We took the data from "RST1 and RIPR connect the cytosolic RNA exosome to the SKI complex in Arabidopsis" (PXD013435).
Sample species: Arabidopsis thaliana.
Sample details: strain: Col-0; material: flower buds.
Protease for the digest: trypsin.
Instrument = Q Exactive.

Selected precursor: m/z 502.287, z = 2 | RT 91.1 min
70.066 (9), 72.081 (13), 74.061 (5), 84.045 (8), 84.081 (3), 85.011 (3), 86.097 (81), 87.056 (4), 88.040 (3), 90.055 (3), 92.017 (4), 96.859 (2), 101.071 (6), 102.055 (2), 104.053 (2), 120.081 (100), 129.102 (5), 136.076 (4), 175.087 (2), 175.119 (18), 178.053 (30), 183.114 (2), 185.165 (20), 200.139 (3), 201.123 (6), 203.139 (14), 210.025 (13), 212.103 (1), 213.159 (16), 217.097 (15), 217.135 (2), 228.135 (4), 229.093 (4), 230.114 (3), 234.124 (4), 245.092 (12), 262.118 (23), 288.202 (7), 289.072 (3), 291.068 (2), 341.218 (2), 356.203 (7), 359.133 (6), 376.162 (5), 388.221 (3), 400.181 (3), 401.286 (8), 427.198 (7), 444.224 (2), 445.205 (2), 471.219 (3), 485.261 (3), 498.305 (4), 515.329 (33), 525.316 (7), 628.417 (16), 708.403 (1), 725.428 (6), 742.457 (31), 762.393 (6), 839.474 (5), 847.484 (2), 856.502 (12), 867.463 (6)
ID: FNNINLLR [almost certain]
Chemical formula: C45H74N14O12
Share of listed intensity explained: 61%
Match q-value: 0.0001
Measured neutral mass: 1002.559 Da
Peaks accounted for:
  175.12 y1
  288.20 y2
  401.29 y3
  515.33 y4
  628.42 y5
  742.46 y6
  856.50 y7
  262.12 b2
  376.16 b3
  498.31 y4-NH3
  725.43 y6-NH3
  839.47 y7-NH3
  245.09 b2-NH3
  359.13 b3-NH3
  234.12 a2
  200.14 int. NI-CO
  228.14 int. NI
  229.09 int. NN
  341.22 int. INL
  86.10 imm. L/I
  87.06 imm. N
  120.08 imm. F